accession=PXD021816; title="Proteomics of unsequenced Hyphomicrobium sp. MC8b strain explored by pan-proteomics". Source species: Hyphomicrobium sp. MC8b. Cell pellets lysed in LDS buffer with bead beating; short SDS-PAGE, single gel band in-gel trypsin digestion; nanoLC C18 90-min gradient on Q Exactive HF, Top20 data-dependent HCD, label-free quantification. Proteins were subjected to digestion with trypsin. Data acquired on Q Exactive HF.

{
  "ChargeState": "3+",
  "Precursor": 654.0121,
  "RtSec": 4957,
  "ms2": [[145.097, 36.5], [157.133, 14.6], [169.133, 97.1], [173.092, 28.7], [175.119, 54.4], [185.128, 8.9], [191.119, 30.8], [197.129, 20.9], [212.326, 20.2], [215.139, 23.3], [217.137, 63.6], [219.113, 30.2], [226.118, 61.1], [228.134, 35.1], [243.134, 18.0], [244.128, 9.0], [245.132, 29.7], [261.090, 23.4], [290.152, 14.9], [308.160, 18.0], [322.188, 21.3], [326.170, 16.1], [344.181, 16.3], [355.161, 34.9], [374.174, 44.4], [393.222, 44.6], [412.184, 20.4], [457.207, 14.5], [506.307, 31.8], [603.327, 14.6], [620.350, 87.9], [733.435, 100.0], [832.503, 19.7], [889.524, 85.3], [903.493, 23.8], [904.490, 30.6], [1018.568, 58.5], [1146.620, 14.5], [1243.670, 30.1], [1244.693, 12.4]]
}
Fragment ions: y1 175.119; y2 322.188; y3 393.222; y4 506.307; y5 620.350; y6 733.435; y7 832.503; y8 889.524; y9 1018.568; y10 1146.620; y11 1243.670; b2 245.132; b3 374.174; y5-17 603.327; a2 217.137; IA-28 internal 157.133; IA internal 185.128; AF-28 internal 191.119; LT-18 internal 197.129; LT internal 215.139; AF internal 219.113; PQ internal 226.118; LN internal 228.134; EL internal 243.134; ME internal 261.090; ELT-18 internal 326.170; ELT internal 344.181; EPQ internal 355.161; PQEG internal 412.184
Top hit: LMELTEPQEGVLNIAFR, 0.99
Chemical formula: C87H142N22O27S
Monoisotopic mass: 1959.0135 Da
Mass error: +0.5 ppm
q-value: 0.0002
Residues the ladder does not order: L1-M2, L4-E6